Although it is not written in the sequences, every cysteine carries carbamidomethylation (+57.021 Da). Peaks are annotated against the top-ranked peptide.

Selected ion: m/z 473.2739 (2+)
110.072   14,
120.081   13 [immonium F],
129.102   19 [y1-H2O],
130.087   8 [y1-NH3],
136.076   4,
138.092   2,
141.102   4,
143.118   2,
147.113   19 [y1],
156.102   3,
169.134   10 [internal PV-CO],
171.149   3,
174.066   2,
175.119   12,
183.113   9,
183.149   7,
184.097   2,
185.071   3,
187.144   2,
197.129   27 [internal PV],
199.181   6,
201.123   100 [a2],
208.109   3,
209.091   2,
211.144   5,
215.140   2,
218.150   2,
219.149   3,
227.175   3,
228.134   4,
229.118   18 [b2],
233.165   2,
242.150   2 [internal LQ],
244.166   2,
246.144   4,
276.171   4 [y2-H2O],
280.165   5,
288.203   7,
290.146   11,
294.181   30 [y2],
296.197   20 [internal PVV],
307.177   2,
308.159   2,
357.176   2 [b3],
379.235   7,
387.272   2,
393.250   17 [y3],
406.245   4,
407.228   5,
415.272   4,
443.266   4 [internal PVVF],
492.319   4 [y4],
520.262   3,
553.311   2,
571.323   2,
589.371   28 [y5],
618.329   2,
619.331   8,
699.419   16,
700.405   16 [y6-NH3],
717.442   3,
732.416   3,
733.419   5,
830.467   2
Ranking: {"DLQPVVFK": 0.99}
Mods: none
Chemical formula: C45H72N10O12
Calculated monoisotopic mass: 944.5331 Da
Error: +0.1 ppm
Matched intensity: 63%
Bonds covered: 6 of 7
Observed mass: 944.533 Da

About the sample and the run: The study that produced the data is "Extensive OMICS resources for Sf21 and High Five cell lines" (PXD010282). The study covers Spodoptera frugiperda and Trichoplusia ni. Sample details: strain: Sf21; material: cells; extract: tryptic peptides, high pH reversed-phase prefractionated; method: MaxQuant Andromeda peak list, HCD FTMS. Protease used: trypsin. These are deconvoluted peaks, so an ion of higher charge, the precursor included, can appear at its 1+ m/z.